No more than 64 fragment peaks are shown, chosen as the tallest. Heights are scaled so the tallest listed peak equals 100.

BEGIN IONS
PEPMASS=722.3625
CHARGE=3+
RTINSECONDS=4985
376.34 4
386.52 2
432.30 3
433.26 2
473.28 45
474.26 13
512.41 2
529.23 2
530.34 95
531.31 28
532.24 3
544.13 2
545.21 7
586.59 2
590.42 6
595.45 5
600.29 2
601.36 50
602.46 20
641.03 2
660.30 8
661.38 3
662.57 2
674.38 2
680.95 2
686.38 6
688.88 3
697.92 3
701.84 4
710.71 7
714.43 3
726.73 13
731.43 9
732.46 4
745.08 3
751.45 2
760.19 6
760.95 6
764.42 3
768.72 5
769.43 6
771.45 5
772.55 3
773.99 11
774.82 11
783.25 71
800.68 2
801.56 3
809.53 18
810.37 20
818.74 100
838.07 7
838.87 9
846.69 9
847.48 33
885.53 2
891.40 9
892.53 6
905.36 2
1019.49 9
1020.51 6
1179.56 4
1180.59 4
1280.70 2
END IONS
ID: [+229.1629]-SDLDAC[+57.0215]QC[+57.0215]TNGLAGPK[+229.1629] (high, 99%)
Elemental formula: C83[13C]8H151N23[15N]2O31S2 | Calculated mass: 2164.0658 Da | Mass error: -0.1 ppm | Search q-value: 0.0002 | From protein: Tenascin (PAPYR_951, A0ABQ8UT77) | Species: Paratrimastix pyriformis | Order not fixed by the main ion series: S1-D2
Annotated peaks: 376.34: y_1 | 432.30: b_2 | 473.28: y_2 | 474.26: y_2+i | 512.41: y_3-H2O | 530.34: y_3 | 531.31: y_3+i | 545.21: b_3 | 590.42: b_8^2 | 601.36: y_4 | 602.46: y_4+i | 660.30: b_4 | 661.38: b_4+i | 688.88: b_10-H2O^2 | 697.92: b_10^2 | 714.43: y_5 | 726.73: b_11^2 | 731.43: b_5 | 732.46: b_5+i | 771.45: y_6 | 772.55: y_6+i | 773.99: b_12-H2O^2 | 783.25: b_12^2 | 809.53: b_13-H2O^2 | 818.74: b_13^2 | 846.69: b_14^2 | 885.53: y_7 | 891.40: b_6 | 892.53: b_6+i | 1019.49: b_7 | 1020.51: b_7+i | 1179.56: b_8

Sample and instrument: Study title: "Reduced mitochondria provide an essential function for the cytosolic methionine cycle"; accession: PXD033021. Derived from Paratrimastix pyriformis. Sample details: material: cells; tmt channels: differential centrifugation subcellular fractions (LOPIT). Digestion of the proteins employed trypsin. MS instrument: Orbitrap Fusion | fragmentation: CID. Fragment m/z values are accurate only to about 0.5.